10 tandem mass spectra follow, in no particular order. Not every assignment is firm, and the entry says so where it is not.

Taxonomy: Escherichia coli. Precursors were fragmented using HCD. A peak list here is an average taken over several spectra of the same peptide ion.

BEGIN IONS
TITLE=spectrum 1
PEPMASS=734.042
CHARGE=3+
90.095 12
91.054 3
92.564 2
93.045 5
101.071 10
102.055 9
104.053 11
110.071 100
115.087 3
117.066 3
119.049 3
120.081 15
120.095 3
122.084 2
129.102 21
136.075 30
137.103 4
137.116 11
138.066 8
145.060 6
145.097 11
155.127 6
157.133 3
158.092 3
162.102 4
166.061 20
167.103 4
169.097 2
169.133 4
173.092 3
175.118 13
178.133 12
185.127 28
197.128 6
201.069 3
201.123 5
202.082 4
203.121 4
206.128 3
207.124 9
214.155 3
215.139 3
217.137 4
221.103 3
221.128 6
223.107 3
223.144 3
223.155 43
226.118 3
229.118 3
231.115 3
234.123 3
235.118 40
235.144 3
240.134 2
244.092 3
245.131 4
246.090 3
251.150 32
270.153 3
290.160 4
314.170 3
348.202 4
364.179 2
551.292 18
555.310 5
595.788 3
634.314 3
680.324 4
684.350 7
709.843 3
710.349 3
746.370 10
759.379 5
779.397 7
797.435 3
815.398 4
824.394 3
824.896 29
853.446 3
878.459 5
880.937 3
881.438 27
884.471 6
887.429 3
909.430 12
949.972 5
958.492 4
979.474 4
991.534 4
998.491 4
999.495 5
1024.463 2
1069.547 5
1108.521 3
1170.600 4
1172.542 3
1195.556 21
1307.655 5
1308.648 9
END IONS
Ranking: {"MNELM(ox)A(me3)LHTGQSLEQIER(me3)": "55%", "HLSTHPTSYPTRYQEIAAK": "5%", "M(ox)NELMA(me3)LHTGQSLEQIER(me3)": "5%"}
Interpreted peaks (best match):
m/z 551.292: y9++
m/z 246.090: b2+
m/z 998.491: b8+
m/z 634.314: b11-NH3++
m/z 1307.655: b12-CH4SO+
m/z 101.071: Imm-Q
m/z 102.055: Imm-E
m/z 104.053: Imm-M
m/z 110.071: Imm-H
m/z 999.495: b8+ iso1

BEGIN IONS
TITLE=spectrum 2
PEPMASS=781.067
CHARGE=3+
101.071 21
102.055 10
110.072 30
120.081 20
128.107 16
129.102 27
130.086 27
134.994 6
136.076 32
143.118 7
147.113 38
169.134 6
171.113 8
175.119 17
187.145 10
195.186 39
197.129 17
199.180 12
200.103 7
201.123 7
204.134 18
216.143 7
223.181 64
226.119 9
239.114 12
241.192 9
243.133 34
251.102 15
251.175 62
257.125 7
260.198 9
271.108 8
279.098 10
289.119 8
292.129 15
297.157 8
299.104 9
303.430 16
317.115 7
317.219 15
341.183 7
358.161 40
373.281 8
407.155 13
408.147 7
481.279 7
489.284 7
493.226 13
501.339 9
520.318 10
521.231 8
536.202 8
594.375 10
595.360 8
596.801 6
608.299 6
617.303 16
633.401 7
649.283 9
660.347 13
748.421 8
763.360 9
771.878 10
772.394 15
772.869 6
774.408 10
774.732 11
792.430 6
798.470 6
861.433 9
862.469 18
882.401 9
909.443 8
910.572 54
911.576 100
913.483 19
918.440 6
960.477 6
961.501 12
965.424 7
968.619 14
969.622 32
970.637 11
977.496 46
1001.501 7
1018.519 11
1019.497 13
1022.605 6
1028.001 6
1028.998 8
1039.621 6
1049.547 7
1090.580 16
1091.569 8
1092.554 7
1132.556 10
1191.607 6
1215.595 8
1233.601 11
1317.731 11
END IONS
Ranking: {"IITH(ac)PNFNGNTLDNDIM(ox)LIK": "99%"}
Calculated monoisotopic mass: 2340.1784 Da
Interpreted peaks:
m/z 147.113: y1+
m/z 260.198: y2+
m/z 373.281: y3+
m/z 187.145: y3++
m/z 520.318: y4+
m/z 633.401: y5+
m/z 748.421: y6+
m/z 862.469: y7+
m/z 977.496: y8+
m/z 1090.580: y9+
m/z 129.102: y1-H2O+
m/z 130.086: y1-NH3+
m/z 798.470: y7-CH4SO+
m/z 960.477: y8-NH3+
m/z 909.443: y16-NH3++
m/z 489.284: b4-H2O+
m/z 961.501: b8-H2O+
m/z 1018.519: b9-H2O+
m/z 1019.497: b9-NH3+
m/z 1132.556: b10-H2O+
m/z 1233.601: b11-H2O+
m/z 617.303: b11-H2O++
m/z 199.180: a2+
m/z 110.072: Imm-H
m/z 120.081: Imm-F
m/z 1091.569: y9+ iso1

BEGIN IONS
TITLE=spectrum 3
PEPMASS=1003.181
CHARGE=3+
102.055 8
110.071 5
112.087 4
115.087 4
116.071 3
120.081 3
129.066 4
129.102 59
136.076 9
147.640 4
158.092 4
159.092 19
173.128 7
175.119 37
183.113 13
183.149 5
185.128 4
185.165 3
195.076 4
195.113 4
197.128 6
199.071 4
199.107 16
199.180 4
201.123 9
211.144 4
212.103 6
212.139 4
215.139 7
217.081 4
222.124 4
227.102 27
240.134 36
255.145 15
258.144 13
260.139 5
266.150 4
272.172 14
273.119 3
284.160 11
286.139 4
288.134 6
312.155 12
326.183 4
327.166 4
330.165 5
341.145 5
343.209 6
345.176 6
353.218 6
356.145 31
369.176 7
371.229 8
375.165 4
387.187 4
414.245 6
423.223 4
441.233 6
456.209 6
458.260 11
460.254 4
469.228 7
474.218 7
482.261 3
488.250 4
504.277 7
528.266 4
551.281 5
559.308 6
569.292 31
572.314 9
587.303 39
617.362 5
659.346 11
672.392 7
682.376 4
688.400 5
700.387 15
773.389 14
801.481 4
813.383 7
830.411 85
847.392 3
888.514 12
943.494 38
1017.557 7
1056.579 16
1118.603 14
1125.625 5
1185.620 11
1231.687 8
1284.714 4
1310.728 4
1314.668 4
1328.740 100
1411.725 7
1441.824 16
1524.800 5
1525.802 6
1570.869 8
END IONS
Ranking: {"ISTWLELM(ox)K(+8)ADGINPEELLGNSSAAAPR": "98%"}
Calculated monoisotopic mass: 3006.5212 Da
Protein match: DNA-binding protein StpA (stpA, P0ACG1)
Organism: Escherichia coli
Interpreted peaks:
m/z 175.119: y1+
m/z 272.172: y2+
m/z 343.209: y3+
m/z 414.245: y4+
m/z 572.314: y6+
m/z 659.346: y7+
m/z 773.389: y8+
m/z 830.411: y9+
m/z 943.494: y10+
m/z 1056.579: y11+
m/z 1185.620: y12+
m/z 1314.668: y13+
m/z 1411.725: y14+
m/z 201.123: b2+
m/z 488.250: b4+
m/z 158.092: y1-NH3+
m/z 255.145: y2-NH3+
m/z 326.183: y3-NH3+
m/z 813.383: y9-NH3+
m/z 183.113: b2-H2O+
m/z 284.160: b3-H2O+
m/z 173.128: a2+
m/z 460.254: a4+
m/z 240.134: int AAP
m/z 286.139: int DGI
m/z 341.145: int NPE
m/z 356.145: int PEE
m/z 375.165: int STW
m/z 469.228: int PEEL
m/z 102.055: Imm-E
m/z 112.087: Imm-R-NH3
m/z 159.092: Imm-W

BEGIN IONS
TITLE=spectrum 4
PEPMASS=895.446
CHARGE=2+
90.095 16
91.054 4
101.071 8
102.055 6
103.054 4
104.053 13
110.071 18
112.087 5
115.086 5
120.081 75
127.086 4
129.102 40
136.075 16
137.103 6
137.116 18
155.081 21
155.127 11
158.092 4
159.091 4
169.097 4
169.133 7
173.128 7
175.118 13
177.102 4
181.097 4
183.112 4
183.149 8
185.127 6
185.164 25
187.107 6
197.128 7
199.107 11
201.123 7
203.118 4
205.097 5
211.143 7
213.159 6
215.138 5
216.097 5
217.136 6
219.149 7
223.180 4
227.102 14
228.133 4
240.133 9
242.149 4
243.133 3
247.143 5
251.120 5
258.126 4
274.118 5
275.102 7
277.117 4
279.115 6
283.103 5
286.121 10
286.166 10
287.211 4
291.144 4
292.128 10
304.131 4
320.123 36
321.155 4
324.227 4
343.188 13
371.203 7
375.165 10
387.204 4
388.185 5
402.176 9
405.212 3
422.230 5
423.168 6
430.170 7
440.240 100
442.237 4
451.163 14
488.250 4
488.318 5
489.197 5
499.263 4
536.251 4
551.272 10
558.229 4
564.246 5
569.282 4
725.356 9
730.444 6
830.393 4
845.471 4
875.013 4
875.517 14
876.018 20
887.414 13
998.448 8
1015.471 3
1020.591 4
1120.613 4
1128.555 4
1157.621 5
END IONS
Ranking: {"VINGFMIQGGGFEPGMK(+8)": "99%"}
Calculated monoisotopic mass: 1788.8782 Da
Protein match: Peptidyl-prolyl cis-trans isomerase B (ppiB, P23869)
Organism: Escherichia coli
Interpreted peaks:
m/z 155.127: y1+
m/z 286.166: y2+
m/z 343.188: y3+
m/z 440.240: y4+
m/z 569.282: y5+
m/z 830.393: y8+
m/z 887.414: y9+
m/z 1015.471: y10+
m/z 1128.555: y11+
m/z 213.159: b2+
m/z 137.116: y1-H2O+
m/z 422.230: y4-H2O+
m/z 551.272: y5-H2O+
m/z 998.448: y10-NH3+
m/z 185.164: a2+
m/z 286.121: int PGM
m/z 101.071: Imm-Q
m/z 102.055: Imm-E
m/z 104.053: Imm-M
m/z 120.081: Imm-F

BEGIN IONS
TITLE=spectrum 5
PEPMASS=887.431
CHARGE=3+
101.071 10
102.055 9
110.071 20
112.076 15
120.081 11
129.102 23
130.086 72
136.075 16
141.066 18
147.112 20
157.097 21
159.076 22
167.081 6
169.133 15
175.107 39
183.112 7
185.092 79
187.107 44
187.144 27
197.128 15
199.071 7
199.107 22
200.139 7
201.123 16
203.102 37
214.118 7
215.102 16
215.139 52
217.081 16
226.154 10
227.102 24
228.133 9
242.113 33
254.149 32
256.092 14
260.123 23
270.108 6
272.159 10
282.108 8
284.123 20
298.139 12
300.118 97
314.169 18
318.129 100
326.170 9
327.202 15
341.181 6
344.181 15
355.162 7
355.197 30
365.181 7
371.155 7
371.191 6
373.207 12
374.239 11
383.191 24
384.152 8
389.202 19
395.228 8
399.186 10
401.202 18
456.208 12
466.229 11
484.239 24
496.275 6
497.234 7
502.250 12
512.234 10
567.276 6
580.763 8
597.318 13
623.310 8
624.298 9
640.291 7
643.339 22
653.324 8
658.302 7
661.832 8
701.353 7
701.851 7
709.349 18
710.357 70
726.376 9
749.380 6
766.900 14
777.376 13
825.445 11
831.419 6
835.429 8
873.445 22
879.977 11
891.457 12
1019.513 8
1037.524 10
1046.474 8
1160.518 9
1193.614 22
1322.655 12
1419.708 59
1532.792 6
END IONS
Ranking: {"TTDVTGT(gg)IELPEGVEMVMPGDNIK": "90%"}
Calculated monoisotopic mass: 2659.2721 Da
Interpreted peaks:
m/z 147.112: y1+
m/z 374.239: y3+
m/z 643.339: y6+
m/z 873.445: y8+
m/z 203.102: b2+
m/z 318.129: b3+
m/z 129.102: y1-H2O+
m/z 130.086: y1-NH3+
m/z 185.092: b2-H2O+
m/z 300.118: b3-H2O+
m/z 399.186: b4-H2O+
m/z 175.107: a2+
m/z 270.108: int PGD
m/z 284.123: int PEG
m/z 383.191: int PEGV
m/z 384.152: int PGDN
m/z 497.234: int PGDNI
m/z 512.234: int PEGVE
m/z 102.055: Imm-E

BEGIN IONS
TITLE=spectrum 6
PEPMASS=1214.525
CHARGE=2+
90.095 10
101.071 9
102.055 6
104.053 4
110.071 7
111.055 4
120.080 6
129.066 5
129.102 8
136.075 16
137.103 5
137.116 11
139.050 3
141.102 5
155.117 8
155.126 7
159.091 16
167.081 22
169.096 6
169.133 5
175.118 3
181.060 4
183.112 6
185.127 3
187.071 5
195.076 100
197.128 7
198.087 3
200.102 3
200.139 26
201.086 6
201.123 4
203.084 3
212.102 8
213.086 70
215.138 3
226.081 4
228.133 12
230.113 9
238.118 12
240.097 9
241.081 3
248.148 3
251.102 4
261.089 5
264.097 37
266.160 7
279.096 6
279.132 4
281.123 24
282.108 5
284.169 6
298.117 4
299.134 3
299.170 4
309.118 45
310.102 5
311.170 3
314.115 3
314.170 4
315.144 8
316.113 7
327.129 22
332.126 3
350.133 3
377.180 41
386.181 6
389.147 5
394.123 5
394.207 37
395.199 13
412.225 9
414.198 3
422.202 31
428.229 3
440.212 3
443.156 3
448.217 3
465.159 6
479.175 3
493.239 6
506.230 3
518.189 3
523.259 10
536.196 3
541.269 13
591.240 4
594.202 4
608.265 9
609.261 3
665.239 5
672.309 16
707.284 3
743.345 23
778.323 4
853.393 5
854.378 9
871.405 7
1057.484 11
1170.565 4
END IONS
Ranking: {"(cam)-EMNIADYDAELWQAM(cam)EQEK": "20%", "EMNIADYDAELWQAM(cam)E(cam)QEK": "10%", "EMNIADYDAELWQAM(cam)EQE(cam)K": "10%"}
Too few site-determining ions to place the modification firmly.
Interpreted peaks (best match):
m/z 187.071: b1+
m/z 129.102: y1-H2O+
m/z 101.071: Imm-Q
m/z 102.055: Imm-E
m/z 104.053: Imm-M
m/z 136.075: Imm-Y
m/z 159.091: Imm-W

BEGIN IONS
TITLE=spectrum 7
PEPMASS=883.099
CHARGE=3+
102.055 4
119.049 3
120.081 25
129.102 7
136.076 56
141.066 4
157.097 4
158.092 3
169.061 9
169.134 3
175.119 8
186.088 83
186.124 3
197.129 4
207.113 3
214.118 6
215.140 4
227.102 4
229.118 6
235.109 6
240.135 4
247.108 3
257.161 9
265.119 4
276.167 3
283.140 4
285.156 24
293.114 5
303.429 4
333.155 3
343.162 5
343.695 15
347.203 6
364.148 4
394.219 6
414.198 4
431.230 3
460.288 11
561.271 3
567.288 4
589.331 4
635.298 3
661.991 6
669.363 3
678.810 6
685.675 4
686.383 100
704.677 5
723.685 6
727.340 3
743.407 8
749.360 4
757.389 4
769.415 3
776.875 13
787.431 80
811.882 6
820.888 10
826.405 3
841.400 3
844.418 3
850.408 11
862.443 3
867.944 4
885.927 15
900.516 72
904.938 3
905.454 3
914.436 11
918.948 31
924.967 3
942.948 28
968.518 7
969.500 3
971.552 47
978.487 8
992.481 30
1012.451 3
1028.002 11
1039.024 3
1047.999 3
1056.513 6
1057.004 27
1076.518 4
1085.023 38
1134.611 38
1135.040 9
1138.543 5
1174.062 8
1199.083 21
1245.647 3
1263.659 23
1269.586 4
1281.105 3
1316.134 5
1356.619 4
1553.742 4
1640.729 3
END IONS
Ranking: {"NHD(mmts)TGVSPVFAGGVEYAITPEIATR": "99%"}
Calculated monoisotopic mass: 2646.2748 Da
Protein match: Outer membrane protein A (ompA, P0A910)
Organism: Escherichia coli
Interpreted peaks:
m/z 175.119: y1+
m/z 276.167: y2+
m/z 347.203: y3+
m/z 460.288: y4+
m/z 589.331: y5+
m/z 686.383: y6+
m/z 343.695: y6++
m/z 787.431: y7+
m/z 394.219: y7++
m/z 900.516: y8+
m/z 971.552: y9+
m/z 1134.611: y10+
m/z 1263.659: y11+
m/z 158.092: y1-NH3+
m/z 669.363: y6-NH3+
m/z 769.415: y7-H2O+
m/z 1245.647: y11-H2O+
m/z 129.102: int GV-CO
m/z 157.097: int GV
m/z 169.134: int PV-CO
m/z 186.088: int AGG
m/z 197.129: int PV
m/z 207.113: int YA-CO
m/z 214.118: int GGV
m/z 215.140: int IT
m/z 227.102: int PE
m/z 229.118: int VE
m/z 235.109: int YA
m/z 265.119: int EY-CO
m/z 285.156: int AGGV
m/z 293.114: int EY
m/z 333.155: int FAGG
m/z 343.162: int GGVE
m/z 364.148: int EYA
m/z 431.230: int SPVF
m/z 102.055: Imm-E
m/z 120.081: Imm-F
m/z 136.076: Imm-Y

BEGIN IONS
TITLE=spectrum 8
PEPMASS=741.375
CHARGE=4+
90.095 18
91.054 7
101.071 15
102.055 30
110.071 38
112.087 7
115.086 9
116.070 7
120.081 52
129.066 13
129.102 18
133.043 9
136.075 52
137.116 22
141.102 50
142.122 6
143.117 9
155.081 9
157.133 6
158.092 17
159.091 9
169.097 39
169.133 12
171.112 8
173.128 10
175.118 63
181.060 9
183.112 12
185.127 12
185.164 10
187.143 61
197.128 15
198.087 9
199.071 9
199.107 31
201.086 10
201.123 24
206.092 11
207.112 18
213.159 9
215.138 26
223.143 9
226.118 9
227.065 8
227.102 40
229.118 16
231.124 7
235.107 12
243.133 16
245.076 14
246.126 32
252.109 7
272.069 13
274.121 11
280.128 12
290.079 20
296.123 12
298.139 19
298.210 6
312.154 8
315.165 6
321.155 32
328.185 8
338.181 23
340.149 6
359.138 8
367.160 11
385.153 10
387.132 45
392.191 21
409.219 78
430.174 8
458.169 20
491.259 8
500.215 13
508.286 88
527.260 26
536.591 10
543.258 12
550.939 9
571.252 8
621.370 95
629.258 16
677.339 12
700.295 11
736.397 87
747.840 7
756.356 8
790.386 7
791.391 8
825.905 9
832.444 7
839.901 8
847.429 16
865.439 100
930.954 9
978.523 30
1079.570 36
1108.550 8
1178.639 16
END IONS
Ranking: {"APEC(cam)IEFANK(me3)HNM(ox)ALVTIEDLVAYR": "98%"}
Calculated monoisotopic mass: 2961.4729 Da
Protein match: 3,4-dihydroxy-2-butanone 4-phosphate synthase (ribB, P0A7J0)
Organism: Escherichia coli
Interpreted peaks:
m/z 175.118: y1+
m/z 338.181: y2+
m/z 409.219: y3+
m/z 508.286: y4+
m/z 621.370: y5+
m/z 736.397: y6+
m/z 865.439: y7+
m/z 978.523: y8+
m/z 1079.570: y9+
m/z 1178.639: y10+
m/z 169.097: b2+
m/z 298.139: b3+
m/z 458.169: b4+
m/z 571.252: b5+
m/z 700.295: b6+
m/z 158.092: y1-NH3+
m/z 321.155: y2-NH3+
m/z 392.191: y3-NH3+
m/z 491.259: y4-NH3+
m/z 847.429: y7-H2O+
m/z 280.128: b3-H2O+
m/z 141.102: a2+
m/z 430.174: a4+
m/z 543.258: a5+
m/z 143.117: int VA-CO
m/z 157.133: int AL-CO
m/z 171.112: int VA
m/z 173.128: int VT-CO
m/z 183.112: int VT-H2O
m/z 185.127: int AL
m/z 185.164: int LV-CO
m/z 187.143: int TI-CO
m/z 197.128: int TI-H2O
m/z 199.107: int PE-CO
m/z 201.123: int VT
m/z 207.112: int AY-CO
m/z 213.159: int LV
m/z 215.138: int TI
m/z 227.065: int ED-H2O
m/z 227.102: int PE
m/z 229.118: int DL
m/z 235.107: int AY
m/z 243.133: int IE
m/z 245.076: int ED
m/z 246.126: int C(cam)I-CO
m/z 252.109: int HN
m/z 272.069: int EC(cam)-H2O
m/z 274.121: int C(cam)I
m/z 290.079: int EC(cam)
m/z 328.185: int DLV
m/z 387.132: int PEC(cam)
m/z 500.215: int PEC(cam)I
m/z 629.258: int PEC(cam)IE
m/z 102.055: Imm-E
m/z 110.071: Imm-H
m/z 112.087: Imm-R-NH3
m/z 120.081: Imm-F
m/z 133.043: Imm-C(cam)
m/z 136.075: Imm-Y

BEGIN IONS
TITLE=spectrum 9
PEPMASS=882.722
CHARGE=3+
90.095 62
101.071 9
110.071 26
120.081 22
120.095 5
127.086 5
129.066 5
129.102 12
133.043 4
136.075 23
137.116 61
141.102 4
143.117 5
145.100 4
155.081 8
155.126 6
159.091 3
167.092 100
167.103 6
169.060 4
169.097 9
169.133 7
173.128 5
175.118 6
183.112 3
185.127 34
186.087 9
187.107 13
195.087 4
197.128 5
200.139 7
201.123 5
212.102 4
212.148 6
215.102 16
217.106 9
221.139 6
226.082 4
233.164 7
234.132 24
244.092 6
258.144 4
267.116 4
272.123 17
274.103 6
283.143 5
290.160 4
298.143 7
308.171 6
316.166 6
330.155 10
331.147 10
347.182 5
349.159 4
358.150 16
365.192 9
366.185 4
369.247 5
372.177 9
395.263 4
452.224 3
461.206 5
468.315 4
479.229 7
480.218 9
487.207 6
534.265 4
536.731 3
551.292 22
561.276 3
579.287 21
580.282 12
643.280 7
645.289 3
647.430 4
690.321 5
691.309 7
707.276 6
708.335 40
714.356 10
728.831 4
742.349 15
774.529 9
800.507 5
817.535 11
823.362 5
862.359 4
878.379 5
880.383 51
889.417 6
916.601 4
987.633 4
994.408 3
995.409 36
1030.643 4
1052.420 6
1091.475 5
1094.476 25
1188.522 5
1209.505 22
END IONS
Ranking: {"VDGLH(cam)YFSDNKDVDGDQTYM(cam)R(cam)": "50%", "VDGLH(cam)YFSDNK(cam)DVDGDQTYMR(cam)": "20%", "VDGLH(cam)YFSDNKDVDGD(cam)QTYMR(cam)": "5%", "VDGLH(cam)YFSDNKDVD(cam)GDQTYMR(cam)": "5%"}
Too few site-determining ions to place the modification firmly.
Interpreted peaks (best match):
m/z 215.102: b2+
m/z 272.123: b3+
m/z 579.287: b5+
m/z 742.349: b6+
m/z 889.417: b7+
m/z 1091.475: b9+
m/z 561.276: b5-H2O+
m/z 823.362: b14-NH3++
m/z 187.107: a2+
m/z 551.292: a5+
m/z 714.356: a6+
m/z 101.071: Imm-Q
m/z 110.071: Imm-H
m/z 120.081: Imm-F
m/z 136.075: Imm-Y
m/z 580.282: b5+ iso1

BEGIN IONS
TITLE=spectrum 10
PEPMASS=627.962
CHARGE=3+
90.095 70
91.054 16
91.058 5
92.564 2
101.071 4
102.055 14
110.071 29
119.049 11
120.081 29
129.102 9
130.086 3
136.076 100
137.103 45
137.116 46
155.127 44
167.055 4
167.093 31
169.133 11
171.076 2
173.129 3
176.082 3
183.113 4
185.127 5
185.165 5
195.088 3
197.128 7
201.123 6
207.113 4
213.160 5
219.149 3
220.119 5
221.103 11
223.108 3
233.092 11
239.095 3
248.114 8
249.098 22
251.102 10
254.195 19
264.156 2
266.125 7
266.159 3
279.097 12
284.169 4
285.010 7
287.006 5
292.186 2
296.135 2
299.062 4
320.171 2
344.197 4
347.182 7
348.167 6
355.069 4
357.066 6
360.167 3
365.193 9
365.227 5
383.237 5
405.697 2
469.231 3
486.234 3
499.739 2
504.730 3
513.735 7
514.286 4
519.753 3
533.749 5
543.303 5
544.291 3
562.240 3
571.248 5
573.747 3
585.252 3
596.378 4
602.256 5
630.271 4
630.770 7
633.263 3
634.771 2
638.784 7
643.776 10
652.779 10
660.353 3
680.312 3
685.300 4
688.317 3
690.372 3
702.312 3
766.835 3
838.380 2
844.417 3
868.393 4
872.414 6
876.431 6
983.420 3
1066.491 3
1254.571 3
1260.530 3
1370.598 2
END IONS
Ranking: {"YDSTH(cam)GR(cam)FDGTVE(cam)VK": "30%", "YDSTH(cam)GR(cam)FD(cam)GTVEVK": "15%", "YDSTHGR(cam)FD(cam)GTVE(cam)VK": "10%"}
Too few site-determining ions to place the modification firmly.
Interpreted peaks (best match):
m/z 266.159: y4++
m/z 279.097: b2+
m/z 868.393: b14++
m/z 129.102: y1-H2O+
m/z 130.086: y1-NH3+
m/z 514.286: y4-NH3+
m/z 251.102: a2+
m/z 110.071: Imm-H
m/z 120.081: Imm-F
m/z 136.076: Imm-Y